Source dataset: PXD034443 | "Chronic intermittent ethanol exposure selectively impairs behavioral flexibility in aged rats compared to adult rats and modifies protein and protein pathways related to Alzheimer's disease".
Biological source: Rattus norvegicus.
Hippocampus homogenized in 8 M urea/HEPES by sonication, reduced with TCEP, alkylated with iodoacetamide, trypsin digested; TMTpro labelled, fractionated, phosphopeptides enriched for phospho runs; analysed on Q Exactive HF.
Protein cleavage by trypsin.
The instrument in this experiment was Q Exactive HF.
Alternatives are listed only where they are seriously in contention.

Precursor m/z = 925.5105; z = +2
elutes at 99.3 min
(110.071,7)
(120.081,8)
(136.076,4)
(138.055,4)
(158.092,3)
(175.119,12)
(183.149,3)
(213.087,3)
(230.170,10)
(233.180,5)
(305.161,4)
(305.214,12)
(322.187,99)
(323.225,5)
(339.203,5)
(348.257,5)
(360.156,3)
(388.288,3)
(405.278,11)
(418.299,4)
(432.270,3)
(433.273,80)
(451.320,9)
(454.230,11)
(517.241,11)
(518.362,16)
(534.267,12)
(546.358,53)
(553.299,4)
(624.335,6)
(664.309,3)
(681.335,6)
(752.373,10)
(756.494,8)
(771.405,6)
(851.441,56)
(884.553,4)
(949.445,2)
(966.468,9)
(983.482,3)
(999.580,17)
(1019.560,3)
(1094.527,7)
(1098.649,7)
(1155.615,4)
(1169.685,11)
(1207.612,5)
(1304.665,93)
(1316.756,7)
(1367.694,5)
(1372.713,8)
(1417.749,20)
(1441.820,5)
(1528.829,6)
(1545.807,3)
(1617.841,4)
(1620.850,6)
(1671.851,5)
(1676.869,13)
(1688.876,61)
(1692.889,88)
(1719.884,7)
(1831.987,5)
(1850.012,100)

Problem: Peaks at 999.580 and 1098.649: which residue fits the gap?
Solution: Subtraction gives 99.069, which matches the residue mass of valine (V) (99.068).

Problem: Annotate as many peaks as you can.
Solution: immonium F at 120.08; y1-NH3 at 158.09; y1 at 175.12; internal PD at 213.09; y2-NH3 at 305.16; cleaved tag at 305.21; y2 at 322.19; internal PLQ at 339.20; internal FPD at 360.16; a1 at 405.28; b1 at 433.27; internal PLQD at 454.23; y4-NH3 at 517.24; a2 at 518.36; y4 at 534.27; b2 at 546.36; internal PLQDV at 553.30; internal PLQDVA at 624.34; y5-NH3 at 664.31; y5 at 681.34; y6 at 752.37; b4 at 756.49; y7 at 851.44; b5 at 884.55; y8-NH3 at 949.45; y8 at 966.47; b6 at 999.58; y9 at 1094.53; b7 at 1098.65; b8 at 1169.69; y10 at 1207.61; y11 at 1304.67; b9 at 1316.76; y12 at 1417.75; b11 at 1528.83; precursor at 1850.01

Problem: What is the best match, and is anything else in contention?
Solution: [TMTpro]-QIPLQDVAFPDFR (99%)

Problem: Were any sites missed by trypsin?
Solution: None.

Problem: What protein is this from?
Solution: Slit homolog 1 protein (Slit1, O88279), residues 706 to 718; number of other genes with the same peptide: 1.

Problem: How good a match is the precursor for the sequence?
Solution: Theory gives m/z 925.5102; the error is then +0.3 ppm.

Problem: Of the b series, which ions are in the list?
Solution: b1, b2, b4, b5, b6, b7, b8, b9 and b11.